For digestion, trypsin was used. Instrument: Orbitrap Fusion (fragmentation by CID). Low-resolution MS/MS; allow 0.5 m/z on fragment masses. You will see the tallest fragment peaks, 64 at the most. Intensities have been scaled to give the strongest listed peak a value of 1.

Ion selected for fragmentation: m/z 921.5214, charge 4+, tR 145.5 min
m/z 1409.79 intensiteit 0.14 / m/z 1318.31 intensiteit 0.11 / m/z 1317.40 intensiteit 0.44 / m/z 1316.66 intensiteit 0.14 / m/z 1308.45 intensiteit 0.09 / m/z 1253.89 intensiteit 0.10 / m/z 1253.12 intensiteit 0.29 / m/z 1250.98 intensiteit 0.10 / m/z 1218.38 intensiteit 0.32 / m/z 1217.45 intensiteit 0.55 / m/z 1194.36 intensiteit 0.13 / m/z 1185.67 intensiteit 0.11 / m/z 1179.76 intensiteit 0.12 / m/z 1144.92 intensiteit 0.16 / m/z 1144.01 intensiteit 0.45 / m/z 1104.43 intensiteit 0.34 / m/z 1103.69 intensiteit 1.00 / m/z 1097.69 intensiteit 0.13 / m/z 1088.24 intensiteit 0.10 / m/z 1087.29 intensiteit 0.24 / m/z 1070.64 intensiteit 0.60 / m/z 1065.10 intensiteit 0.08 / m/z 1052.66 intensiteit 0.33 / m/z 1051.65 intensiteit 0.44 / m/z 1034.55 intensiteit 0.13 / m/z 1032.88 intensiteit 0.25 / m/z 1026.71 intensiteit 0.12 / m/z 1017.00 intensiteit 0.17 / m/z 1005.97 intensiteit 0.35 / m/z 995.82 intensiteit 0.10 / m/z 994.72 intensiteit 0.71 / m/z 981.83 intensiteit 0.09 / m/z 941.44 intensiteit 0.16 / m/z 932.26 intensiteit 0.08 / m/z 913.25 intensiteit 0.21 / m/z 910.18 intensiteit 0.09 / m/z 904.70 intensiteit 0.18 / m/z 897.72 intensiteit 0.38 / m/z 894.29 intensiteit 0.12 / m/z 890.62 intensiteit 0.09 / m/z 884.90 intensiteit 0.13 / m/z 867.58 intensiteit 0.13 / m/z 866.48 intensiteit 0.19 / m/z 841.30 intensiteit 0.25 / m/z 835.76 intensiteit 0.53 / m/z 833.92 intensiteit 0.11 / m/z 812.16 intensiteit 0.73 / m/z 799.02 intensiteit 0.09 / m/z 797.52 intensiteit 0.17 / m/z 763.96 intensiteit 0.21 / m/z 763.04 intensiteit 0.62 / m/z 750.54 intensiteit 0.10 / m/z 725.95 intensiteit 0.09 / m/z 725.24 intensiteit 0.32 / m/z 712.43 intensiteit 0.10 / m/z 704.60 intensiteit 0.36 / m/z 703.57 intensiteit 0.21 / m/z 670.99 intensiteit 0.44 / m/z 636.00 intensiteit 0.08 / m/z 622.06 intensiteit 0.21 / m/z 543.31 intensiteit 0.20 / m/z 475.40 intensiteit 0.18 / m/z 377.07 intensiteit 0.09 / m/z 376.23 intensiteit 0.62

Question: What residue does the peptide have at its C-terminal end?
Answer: K, lysine.

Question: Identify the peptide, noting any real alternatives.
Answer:
#1 [+229.1629]-K[+229.1629]IPDATPLLDASSLEYLFAQGQYDLVK[+229.1629]	0.99

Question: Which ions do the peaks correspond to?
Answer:
376.23: y1
377.07: y1 isotope
475.40: y2
703.57: y4
704.60: b9^2
797.52: b3 or b11^2
841.30: b12^2
866.48: y5
867.58: y5 isotope
884.90: b13^2
932.26: b14-H2O^2
941.44: b14^2
994.72: y6
995.82: y6 isotope
1005.97: b15^2
1034.55: y7-NH3
1051.65: y7
1052.66: y7 isotope
1087.29: b16^2
1144.01: b17^2
1179.76: y8
1217.45: b18^2
1253.12: b19^2
1316.66: b20^2

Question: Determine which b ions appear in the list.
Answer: b9, b12, b13, b14, b15, b16, b17, b18, b19 and b20.